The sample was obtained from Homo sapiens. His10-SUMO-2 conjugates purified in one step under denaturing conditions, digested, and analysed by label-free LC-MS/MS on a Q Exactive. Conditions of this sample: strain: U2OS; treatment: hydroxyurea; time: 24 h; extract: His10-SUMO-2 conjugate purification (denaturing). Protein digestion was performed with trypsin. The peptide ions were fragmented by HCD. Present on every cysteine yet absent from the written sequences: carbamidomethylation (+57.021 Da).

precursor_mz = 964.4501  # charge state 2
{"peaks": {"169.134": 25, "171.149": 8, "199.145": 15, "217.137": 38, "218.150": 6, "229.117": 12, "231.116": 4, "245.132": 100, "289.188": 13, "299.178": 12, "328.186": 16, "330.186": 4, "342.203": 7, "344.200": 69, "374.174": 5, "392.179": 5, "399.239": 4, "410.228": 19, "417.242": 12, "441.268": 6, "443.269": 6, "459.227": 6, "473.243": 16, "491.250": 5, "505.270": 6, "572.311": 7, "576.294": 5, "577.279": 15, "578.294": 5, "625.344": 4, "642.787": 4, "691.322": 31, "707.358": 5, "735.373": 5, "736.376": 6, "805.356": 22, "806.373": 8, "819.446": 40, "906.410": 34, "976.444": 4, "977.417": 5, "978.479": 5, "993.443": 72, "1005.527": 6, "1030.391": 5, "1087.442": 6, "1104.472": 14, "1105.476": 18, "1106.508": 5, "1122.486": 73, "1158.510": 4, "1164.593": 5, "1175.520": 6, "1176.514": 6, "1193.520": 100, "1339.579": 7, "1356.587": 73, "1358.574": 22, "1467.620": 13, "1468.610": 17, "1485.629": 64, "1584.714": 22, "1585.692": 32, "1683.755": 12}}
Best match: LMVVEYAESTNNCQAAK [very strong, 99%]
Mods: only the fixed ones
Elemental formula: C80H130N22O29S2
Precursor error: +2.1 ppm
Matched intensity: 75%
Organism: Homo sapiens
Fragment annotation: 1193.520 [y11]; 245.132 [b2]; 1122.486 [y10]; 1356.587 [y12]; 993.443 [y9]; 344.200 [b3]; 1485.629 [y13]; 217.137 [a2]; 906.410 [y8]; 691.322 [y6]; 805.356 [y7]; 1105.476 [y10-H2O 13C]; 1468.610 [y13-NH3]; 328.186 [VVE internal]; 199.145 [VV internal]; 577.279 [y5]; 1104.472 [y10-H2O]; 1467.620 [y13-H2O]; 289.188 [y3]; 417.242 [y4]; 229.117 [VE internal]; 1683.755 [y15]; 171.149 [VV-CO internal]; 572.311 [b5]; 443.269 [b4]; 459.227 [MVVE internal]; 218.150 [y2]; 1176.514 [y11-H2O 13C]; 1175.520 [y11-H2O]; 491.250 [VVEY internal]; 392.179 [VEY internal]; 374.174 [VEY-H2O internal]; 735.373 [b6]; 231.116 [MV internal]; 330.186 [MVV internal]